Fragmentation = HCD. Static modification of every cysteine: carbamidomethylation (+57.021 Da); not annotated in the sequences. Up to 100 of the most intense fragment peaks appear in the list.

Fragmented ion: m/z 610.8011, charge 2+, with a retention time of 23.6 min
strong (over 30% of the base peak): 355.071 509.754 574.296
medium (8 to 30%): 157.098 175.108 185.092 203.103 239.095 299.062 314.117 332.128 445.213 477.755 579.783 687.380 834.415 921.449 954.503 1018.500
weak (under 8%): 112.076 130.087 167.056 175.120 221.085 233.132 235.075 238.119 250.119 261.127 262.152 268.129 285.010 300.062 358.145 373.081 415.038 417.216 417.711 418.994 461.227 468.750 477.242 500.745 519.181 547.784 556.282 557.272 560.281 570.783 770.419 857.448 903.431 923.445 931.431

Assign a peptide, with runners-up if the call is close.
TTPSM[Oxidation]IPSQSR - almost certain, 99%

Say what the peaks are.
175.11: a2
175.12: y1
185.09: b2-18
203.10: b2
233.13: internal M[Oxidation]I-28
235.08: internal SM[Oxidation]
261.13: internal M[Oxidation]I
262.15: y2
314.12: internal PSM[Oxidation]-18
332.13: internal PSM[Oxidation]
417.71: y7^2+
445.21: internal PSM[Oxidation]I
461.23: y8^2+
477.24: y4
477.76: y9-64^2+
500.75: y9-18^2+
509.75: y9^2+
556.28: y5-18
557.27: y5-17
560.28: y10^2+
574.30: y5
687.38: y6
770.42: y7-64
834.42: y7
857.45: y8-64
903.43: y8-18
921.45: y8
954.50: y9-64
1018.50: y9

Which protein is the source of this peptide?
CXADR-like membrane protein (CLMP, Q9H6B4), residues 358 to 368.

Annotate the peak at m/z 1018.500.
That's y9 at m/z 1018.500, in other words the last 9 residues (PSMIPSQSR), charge 1+.

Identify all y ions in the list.
y1, y2, y4, y5, y6, y7, y8, y9 and y10.

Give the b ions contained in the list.
b2.